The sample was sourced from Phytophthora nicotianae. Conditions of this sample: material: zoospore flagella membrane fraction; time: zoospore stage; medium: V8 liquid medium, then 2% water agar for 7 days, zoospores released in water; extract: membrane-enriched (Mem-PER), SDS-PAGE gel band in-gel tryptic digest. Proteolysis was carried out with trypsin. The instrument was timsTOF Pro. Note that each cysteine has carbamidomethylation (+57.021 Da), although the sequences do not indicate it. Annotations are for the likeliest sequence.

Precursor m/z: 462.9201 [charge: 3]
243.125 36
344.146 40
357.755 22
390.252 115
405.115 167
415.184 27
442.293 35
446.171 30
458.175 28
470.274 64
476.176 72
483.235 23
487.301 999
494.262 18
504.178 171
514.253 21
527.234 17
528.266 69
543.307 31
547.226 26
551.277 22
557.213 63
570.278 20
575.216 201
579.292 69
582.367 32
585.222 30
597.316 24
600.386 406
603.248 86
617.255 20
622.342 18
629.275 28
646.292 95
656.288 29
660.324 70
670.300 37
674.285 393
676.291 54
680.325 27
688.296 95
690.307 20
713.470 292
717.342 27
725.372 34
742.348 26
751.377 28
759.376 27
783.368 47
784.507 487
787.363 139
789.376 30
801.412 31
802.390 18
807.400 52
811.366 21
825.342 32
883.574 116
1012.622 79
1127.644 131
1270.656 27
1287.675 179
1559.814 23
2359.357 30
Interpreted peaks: 487.301 y4; 784.507 y7; 600.386 y5; 674.285 b6; 713.470 y6; 1287.675 y11; 504.178 b4; 787.363 b7; 1127.644 y10; 883.574 y8; 390.252 y3; 646.292 a6; 603.248 b5; 1012.622 y9; 470.274 y4-NH3; 344.146 internal DEV; 442.293 y8(2+); 582.367 y5-H2O; 415.184 internal DEVA; 759.376 a7; 1270.656 y11-NH3
Possible sequences:
- VCDEVAIIPSKR - 0.99
Mods: only the fixed ones | Formula: C59H103N17O19S | Cleavages seen: 9 of 11 | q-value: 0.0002 | Precursor neutral mass: 1385.738 Da